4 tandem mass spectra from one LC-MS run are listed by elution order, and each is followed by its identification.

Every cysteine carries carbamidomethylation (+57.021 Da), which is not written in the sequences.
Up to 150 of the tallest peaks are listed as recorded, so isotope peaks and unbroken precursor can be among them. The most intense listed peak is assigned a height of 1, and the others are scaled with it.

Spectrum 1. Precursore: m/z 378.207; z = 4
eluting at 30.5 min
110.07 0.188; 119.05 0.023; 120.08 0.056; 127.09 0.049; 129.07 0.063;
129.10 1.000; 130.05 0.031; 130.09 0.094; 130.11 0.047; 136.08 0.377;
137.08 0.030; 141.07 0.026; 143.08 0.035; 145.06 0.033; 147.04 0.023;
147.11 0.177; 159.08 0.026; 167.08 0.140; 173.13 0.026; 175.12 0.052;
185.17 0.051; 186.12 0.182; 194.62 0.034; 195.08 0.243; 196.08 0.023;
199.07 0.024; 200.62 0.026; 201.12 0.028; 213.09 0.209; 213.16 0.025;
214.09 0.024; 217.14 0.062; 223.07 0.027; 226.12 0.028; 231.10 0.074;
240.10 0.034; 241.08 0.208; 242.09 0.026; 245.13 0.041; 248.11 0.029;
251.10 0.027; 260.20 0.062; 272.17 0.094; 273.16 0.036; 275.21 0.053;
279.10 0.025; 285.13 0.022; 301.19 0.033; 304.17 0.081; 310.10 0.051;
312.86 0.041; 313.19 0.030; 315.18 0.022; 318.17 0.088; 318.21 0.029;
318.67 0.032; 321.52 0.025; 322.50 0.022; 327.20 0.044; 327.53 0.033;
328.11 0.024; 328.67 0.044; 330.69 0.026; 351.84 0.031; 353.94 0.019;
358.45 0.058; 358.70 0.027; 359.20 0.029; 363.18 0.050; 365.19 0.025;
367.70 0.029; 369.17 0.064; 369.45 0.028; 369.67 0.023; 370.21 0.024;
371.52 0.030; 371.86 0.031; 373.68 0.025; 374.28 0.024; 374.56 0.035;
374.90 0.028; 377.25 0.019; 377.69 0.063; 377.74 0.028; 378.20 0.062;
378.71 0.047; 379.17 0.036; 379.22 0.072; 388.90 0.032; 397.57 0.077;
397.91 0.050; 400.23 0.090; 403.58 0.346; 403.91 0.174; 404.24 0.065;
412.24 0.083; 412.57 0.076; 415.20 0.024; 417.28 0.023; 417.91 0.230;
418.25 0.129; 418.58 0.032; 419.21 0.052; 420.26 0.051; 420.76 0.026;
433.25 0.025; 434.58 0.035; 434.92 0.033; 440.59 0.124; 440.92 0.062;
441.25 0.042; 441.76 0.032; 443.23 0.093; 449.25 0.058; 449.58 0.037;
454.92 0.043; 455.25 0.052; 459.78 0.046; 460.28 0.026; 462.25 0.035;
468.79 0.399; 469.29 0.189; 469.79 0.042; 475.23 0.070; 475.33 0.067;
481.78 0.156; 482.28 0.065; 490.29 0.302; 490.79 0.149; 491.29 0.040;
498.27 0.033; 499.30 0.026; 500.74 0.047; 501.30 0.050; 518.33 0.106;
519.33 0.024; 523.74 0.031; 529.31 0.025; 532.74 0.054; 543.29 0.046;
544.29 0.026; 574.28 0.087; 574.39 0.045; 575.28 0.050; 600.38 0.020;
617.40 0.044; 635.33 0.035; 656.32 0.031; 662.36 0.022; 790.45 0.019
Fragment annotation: 110.07 Imm-H, 129.10 y1-H2O, 130.09 y1-NH3, 130.11 y1-H2O isotope, 145.06 a1, 147.11 y1, 275.21 y2, 312.86 y9^3+, 313.19 y9^3+ isotope, 374.28 y3, 374.56 y11^3+, 374.90 y11^3+ isotope, 378.20 p^4+, 403.58 y12^3+, 403.91 y12^3+ isotope, 404.24 y12^3+ 2nd isotope, 420.26 y8^2+, 420.76 y8^2+ isotope, 459.78 y9-H2O^2+, 460.28 y9-H2O^2+ isotope, 468.79 y9^2+, 469.29 y9^2+ isotope, 469.79 y9^2+ 2nd isotope, 475.33 y4, 574.39 y5
Ranking:
1) (+43.01)-EESGKPGAHVTVKK, probability 99%
Chemical formula: C64H108N20O22; Residues whose order the peaks leave open: E1-E2, G4-K5, G7-H9

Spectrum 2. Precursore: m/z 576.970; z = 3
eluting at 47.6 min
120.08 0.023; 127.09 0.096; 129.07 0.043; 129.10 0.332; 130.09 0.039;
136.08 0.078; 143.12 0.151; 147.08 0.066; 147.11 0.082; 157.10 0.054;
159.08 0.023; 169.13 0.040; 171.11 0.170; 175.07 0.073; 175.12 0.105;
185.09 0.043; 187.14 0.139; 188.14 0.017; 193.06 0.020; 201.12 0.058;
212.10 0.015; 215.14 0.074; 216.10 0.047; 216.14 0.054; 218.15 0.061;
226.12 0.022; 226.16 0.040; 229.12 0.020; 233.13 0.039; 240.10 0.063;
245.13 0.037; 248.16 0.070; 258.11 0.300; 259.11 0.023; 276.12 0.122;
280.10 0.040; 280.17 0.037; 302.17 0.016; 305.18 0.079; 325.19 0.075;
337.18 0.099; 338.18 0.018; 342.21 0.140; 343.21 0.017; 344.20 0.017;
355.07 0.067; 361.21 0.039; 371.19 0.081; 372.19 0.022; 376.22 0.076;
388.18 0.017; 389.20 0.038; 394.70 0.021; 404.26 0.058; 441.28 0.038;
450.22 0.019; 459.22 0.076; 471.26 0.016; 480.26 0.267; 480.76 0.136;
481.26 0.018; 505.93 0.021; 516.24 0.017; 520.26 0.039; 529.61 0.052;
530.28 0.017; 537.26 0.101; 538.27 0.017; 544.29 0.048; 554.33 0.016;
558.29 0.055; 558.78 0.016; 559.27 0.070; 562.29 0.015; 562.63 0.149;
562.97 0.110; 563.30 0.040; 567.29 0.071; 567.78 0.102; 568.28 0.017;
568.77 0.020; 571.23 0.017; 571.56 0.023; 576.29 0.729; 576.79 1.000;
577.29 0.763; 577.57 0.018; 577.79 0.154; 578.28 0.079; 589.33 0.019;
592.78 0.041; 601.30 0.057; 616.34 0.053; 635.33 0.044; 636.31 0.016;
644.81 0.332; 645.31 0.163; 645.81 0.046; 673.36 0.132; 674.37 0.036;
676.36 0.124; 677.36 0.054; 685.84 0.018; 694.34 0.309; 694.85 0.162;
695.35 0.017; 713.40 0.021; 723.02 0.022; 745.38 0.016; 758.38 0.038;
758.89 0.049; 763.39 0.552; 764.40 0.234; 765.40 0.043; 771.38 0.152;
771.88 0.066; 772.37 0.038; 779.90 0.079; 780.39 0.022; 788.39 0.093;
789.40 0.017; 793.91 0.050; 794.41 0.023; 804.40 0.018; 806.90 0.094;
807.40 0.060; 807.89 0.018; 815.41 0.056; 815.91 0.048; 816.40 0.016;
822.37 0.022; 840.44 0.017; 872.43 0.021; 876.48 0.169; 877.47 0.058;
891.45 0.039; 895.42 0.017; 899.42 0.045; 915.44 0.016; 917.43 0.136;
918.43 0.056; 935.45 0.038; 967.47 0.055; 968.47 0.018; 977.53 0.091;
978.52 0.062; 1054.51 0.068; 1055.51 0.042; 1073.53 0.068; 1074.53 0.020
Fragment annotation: 175.12 y1, 325.19 b3-NH3, 337.18 y6^2+, 342.21 b3, 372.19 internal-VSQG, 394.70 y7^2+, 404.26 y3, 441.28 b4, 450.22 y8-H2O^2+, 459.22 y8^2+, 471.26 b9^2+, 505.93 y14^3+, 520.26 b10-NH3^2+, 529.61 y15^3+, 537.26 y10^2+, 592.78 y11-NH3^2+, 601.30 y11^2+, 616.34 y5, 644.81 y12^2+, 645.31 y12^2+ isotope, 645.81 y12^2+ 2nd isotope, 673.36 y6, 674.37 y6 isotope, 694.34 y13^2+, 694.85 y13^2+ isotope, 695.35 y13^2+ 2nd isotope, 713.40 b7, 758.38 y14^2+, 788.39 y7, 789.40 y7 isotope, 793.91 y15^2+, 794.41 y15^2+ isotope, 899.42 y8-H2O, 917.43 y8, 918.43 y8 isotope, 1073.53 y10, 1074.53 y10 isotope
Ranking:
1) (+43.01)-VAKVSQGVEDGPDTKR, probability 95%
2) VAK(+43.01)VSQGVEDGPDTKR, probability 5%
The peaks do not settle the modification site.
Chemical formula: C71H121N23O27; Residues whose order the peaks leave open: P12-D13, T14-K15

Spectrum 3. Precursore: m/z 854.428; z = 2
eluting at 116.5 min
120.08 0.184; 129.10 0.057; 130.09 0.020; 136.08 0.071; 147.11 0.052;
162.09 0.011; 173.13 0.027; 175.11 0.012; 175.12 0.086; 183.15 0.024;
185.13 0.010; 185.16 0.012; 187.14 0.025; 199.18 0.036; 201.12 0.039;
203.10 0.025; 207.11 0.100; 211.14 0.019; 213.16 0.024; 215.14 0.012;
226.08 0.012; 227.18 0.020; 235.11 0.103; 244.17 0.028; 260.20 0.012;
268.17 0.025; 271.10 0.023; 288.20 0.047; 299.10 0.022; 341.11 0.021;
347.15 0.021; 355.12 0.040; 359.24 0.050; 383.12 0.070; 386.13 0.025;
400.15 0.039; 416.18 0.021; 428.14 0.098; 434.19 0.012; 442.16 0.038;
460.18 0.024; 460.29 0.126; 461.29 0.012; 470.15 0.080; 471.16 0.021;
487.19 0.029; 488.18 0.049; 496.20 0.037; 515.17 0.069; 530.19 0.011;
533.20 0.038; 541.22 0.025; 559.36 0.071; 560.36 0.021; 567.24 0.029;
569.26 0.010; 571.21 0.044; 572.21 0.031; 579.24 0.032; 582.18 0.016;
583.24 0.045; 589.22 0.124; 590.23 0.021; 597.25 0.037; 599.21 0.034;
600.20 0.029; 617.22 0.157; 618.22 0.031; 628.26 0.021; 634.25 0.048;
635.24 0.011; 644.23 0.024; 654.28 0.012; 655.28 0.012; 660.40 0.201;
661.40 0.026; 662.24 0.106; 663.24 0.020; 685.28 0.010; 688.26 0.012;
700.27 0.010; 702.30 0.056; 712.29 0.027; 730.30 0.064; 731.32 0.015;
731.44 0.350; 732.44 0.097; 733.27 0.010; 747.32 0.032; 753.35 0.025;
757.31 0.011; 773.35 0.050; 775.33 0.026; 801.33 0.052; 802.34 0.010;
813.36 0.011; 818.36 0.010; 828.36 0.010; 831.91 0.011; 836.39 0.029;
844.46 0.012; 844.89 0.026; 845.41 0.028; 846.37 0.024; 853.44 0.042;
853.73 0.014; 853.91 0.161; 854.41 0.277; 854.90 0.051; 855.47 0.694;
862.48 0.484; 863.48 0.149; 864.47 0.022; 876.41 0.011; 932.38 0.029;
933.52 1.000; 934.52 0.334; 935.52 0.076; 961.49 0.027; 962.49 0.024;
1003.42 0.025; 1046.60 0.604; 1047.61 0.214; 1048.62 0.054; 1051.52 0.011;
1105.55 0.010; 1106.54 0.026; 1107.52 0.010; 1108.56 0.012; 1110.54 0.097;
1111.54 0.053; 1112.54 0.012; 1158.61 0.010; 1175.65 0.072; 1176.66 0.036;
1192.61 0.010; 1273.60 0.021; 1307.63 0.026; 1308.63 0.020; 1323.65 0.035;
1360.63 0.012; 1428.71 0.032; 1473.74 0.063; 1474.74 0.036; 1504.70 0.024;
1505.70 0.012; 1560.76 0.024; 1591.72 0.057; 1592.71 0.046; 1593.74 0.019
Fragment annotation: 136.08 Imm-Y, 173.13 internal-TV-CO, 175.12 y1, 185.13 internal-IA, 201.12 internal-TV, 288.20 y2, 359.24 y3, 460.29 y4, 461.29 y4 isotope, 559.36 y5, 560.36 y5 isotope, 660.40 y6, 661.40 y6 isotope, 731.44 y7, 732.44 y7 isotope, 862.48 y8, 863.48 y8 isotope, 933.52 y9, 934.52 y9 isotope, 935.52 y9 2nd isotope, 1046.60 y10, 1047.61 y10 isotope, 1048.62 y10 2nd isotope, 1158.61 y11-NH3, 1175.65 y11
Ranking:
1) (+42.01)-YTPEEIAMATVTALR, probability 90%
Chemical formula: C75H122N18O25S; Residues whose order the peaks leave open: Y1-E4

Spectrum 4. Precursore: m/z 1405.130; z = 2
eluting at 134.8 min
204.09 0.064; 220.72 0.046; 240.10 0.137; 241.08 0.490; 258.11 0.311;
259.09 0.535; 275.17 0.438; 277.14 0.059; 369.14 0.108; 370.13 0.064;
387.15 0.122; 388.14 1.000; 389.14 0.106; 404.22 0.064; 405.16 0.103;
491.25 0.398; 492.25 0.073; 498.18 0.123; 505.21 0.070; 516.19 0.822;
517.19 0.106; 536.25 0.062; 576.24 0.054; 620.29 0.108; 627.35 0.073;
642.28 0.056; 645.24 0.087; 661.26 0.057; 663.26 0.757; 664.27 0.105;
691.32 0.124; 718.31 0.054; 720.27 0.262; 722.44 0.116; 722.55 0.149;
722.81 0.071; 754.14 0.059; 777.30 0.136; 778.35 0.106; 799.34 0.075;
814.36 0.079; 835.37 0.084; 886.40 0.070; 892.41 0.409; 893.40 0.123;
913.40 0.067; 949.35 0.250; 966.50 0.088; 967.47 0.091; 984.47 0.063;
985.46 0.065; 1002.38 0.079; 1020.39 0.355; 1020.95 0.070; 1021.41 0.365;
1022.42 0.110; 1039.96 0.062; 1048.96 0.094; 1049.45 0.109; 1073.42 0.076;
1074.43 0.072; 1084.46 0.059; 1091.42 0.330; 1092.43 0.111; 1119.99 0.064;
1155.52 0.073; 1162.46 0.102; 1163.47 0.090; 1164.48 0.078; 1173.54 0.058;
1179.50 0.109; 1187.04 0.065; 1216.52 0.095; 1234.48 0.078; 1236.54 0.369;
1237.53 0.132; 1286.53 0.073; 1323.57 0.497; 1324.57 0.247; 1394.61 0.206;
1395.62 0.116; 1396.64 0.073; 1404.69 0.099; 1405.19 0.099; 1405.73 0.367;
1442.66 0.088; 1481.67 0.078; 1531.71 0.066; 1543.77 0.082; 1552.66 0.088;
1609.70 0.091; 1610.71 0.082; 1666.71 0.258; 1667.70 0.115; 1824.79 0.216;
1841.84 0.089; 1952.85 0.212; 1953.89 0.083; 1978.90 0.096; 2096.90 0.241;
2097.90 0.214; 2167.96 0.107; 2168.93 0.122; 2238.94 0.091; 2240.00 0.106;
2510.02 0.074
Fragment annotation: 240.10 internal-EGA-H2O, 258.11 internal-EGA, 275.17 y3, 404.22 y4, 491.25 y5, 492.25 y5 isotope, 620.29 y6, 691.32 y7, 778.35 y8, 835.37 y9, 892.41 y10, 967.47 b13-H2O, 985.46 b13, 1039.96 y26-H2O^2+, 1048.96 y26^2+, 1049.45 y26^2+ isotope, 1084.46 y27^2+, 1119.99 y28^2+, 1155.52 y29^2+, 1179.50 y13, 1236.54 y14, 1237.53 y14 isotope, 1323.57 y15, 1324.57 y15 isotope, 1394.61 y16, 1395.62 y16 isotope, 1396.64 p-NH3^2+, 1552.66 y18, 1609.70 y19, 1610.71 y19 isotope, 1666.71 y20, 1667.70 y20 isotope, 1824.79 y22, 1952.85 y24, 2096.90 y26, 2097.90 y26 isotope, 2167.96 y27, 2238.94 y28
Ranking:
1) ATQGAAAAAGSGAGTGGGTASGGTEGGSAESEGAK, probability 99%
Chemical formula: C108H177N37O51; Residues whose order the peaks leave open: A1-A6, G10-S11, G12-A13, G14-T15, G18-T19, G23-E25, G33-K35

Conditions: The sample is from Homo sapiens. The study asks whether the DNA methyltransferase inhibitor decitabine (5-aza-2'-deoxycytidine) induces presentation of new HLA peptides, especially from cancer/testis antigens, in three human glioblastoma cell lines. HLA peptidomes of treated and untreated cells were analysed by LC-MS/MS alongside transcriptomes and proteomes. The method of fragmentation was HCD.